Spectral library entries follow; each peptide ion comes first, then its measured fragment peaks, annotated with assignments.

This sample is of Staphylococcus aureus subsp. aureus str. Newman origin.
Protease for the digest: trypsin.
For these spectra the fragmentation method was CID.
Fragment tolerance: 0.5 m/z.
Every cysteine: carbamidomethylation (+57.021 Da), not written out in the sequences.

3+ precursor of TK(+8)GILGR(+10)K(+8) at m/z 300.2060
90.22	1	?
99.13	2	?
117.11	2	?
129.16	2	?
137.13	6	?
143.18	2	?
145.10	5	?
155.15	1	?
164.14	1	?
175.14	1	?
185.13	5	?
190.49	1	?
199.18	12	?
200.21	3	?
220.21	2	?
224.68	3	?
226.13	1	?
227.22	5	?
228.19	2	?
231.57	1	?
232.18	40	?
238.28	3	b2
244.21	1	?
246.07	6	?
247.13	4	?
260.39	2	?
266.56	2	?
268.32	1	?
271.72	7	?
279.44	2	?
282.34	12	?
283.20	1	?
284.96	5	?
285.70	11	?
288.45	6	?
291.19	100	?
294.06	11	?
331.22	31	y6 2+
335.17	2	?
341.29	2	?
343.58	2	?
344.29	1	?
354.32	4	?
355.33	2	?
372.36	20	?
373.35	6	?
377.41	1	?
378.33	9	y3
381.71	4	?
389.45	1	?
390.44	3	?
391.45	2	?
398.59	3	?
399.43	13	y7 2+
400.48	11	?
408.34	3	b4
454.46	1	?
455.33	22	?
470.43	4	?
471.41	1	?
485.43	5	?
486.42	2	?
491.44	4	y4
525.48	1	?
Posterior probability: 0.90

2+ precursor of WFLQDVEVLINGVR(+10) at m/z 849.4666
289.11	14	?
306.07	13	a2
317.20	6	b2-NH3
334.22	17	b2
438.28	5	y4-NH3
447.23	16	b3
454.46	5	?
455.30	53	y4
456.27	9	y4 isotope
547.41	5	a4
556.33	8	?
558.35	8	b4-NH3
568.41	77	y5
569.41	10	y5 isotope
575.30	7	b4
617.37	7	y11-H2O 2+
642.90	5	?
673.45	9	b5-NH3
674.39	9	?
681.47	86	y6
682.63	33	y6 isotope
683.47	7	?
690.40	16	b5
761.43	5	a6
762.76	5	?
771.54	8	b6-H2O
772.39	10	b6-NH3
780.56	50	y7
781.60	17	y7 isotope
789.38	23	b6
790.55	13	b6 isotope
797.74	6	?
831.41	11	?
832.35	17	?
889.46	5	?
901.33	8	?
909.62	100	y8
910.63	37	y8 isotope
918.59	12	b7
919.60	5	b7 isotope
973.68	6	?
986.93	8	?
987.63	5	?
999.71	5	?
1000.73	7	?
1001.60	5	?
1008.68	40	y9
1009.64	16	y9 isotope
1017.55	30	b8
1018.68	9	b8 isotope
1039.99	6	?
1113.60	5	b9-NH3
1123.70	67	y10
1124.70	36	y10 isotope
1130.68	33	b9
1131.67	23	b9 isotope
1243.82	16	b10
1244.78	14	b10 isotope
1251.80	43	y11
1252.87	18	y11 isotope
1347.70	6	?
1357.75	7	b11
1364.86	40	y12
1365.94	29	y12 isotope
Posterior probability: 0.99

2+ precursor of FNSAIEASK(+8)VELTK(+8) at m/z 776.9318
256.17	6	y2
262.19	5	b2
331.16	10	b3-H2O
369.12	13	?
375.21	5	?
384.23	6	?
402.19	7	?
403.23	5	?
420.29	7	b4
498.39	12	y4
505.41	7	a5
515.39	6	b5-H2O
516.33	5	?
533.44	5	b5
567.50	9	y10 2+
597.48	17	y5
602.98	16	y11 2+
627.30	5	?
637.44	8	?
644.48	7	b6-H2O
645.72	10	?
646.56	52	y12 2+
662.52	22	b6
703.36	20	?
708.76	9	?
716.48	9	b7-NH3
719.45	5	?
732.62	4	?
733.56	19	y6
737.51	4	?
744.72	6	?
747.53	4	?
749.82	4	?
751.10	7	?
758.81	12	?
759.58	29	?
765.65	6	?
767.86	30	parent-H2O 2+
768.63	7	?
802.62	6	?
820.64	36	y7
866.72	6	?
873.58	5	y8-H2O
890.77	12	?
891.69	54	y8
956.85	6	?
957.82	5	?
987.64	6	?
994.33	5	?
1002.75	17	y9-H2O
1019.77	19	?
1020.73	100	y9
1021.80	14	y9 isotope
1037.74	6	b10-H2O
1055.73	9	b10
1132.78	10	?
1133.81	43	y10
1134.79	7	y10 isotope
1177.67	8	?
1184.84	10	b11
1204.95	16	y11
1291.86	18	y12
1297.87	15	b12
1398.91	6	b13
Posterior probability: 0.99